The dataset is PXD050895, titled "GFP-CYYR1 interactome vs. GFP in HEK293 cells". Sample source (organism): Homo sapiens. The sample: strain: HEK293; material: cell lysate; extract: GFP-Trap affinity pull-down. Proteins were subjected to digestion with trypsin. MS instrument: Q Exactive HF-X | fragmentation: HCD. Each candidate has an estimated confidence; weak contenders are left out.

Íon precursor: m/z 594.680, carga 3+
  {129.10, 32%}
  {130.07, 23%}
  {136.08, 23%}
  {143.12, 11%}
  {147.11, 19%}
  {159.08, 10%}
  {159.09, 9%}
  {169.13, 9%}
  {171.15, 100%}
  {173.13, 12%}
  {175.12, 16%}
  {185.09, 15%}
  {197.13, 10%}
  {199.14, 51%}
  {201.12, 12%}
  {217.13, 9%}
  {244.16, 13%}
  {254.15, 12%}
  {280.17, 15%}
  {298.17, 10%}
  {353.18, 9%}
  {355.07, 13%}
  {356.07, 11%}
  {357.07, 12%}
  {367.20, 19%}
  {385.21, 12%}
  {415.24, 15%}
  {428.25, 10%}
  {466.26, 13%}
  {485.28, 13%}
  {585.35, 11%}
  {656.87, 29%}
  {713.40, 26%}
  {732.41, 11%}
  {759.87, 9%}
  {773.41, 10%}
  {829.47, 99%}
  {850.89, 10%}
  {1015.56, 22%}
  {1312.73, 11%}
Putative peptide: VVASLPSISVPFGGARPK, confident
Elemental formula: C82H136N22O22
Calculated monoisotopic mass: 1781.0200 Da
Backbone bonds with an ion: 9 of 17
Protein: Zinc finger FYVE domain-containing protein 9 (ZFYVE9, O95405)
Fragment matches: a2 = 171.15; y8 = 829.47; b2 = 199.14; y1-H2O = 129.10; y13++ = 656.87; y14++ = 713.40; y10 = 1015.56; y1 = 147.11; internal SLP-H2O = 280.17; y8++ = 415.24; internal PS = 185.09; y2 = 244.16; internal SL-CO = 173.13; internal SL = 201.12; internal SLPS = 385.21; y6 = 585.35; y13 = 1312.73; y7 = 732.41; internal SLP = 298.17; internal AS = 159.08; internal VP = 197.13; internal VP-CO = 169.13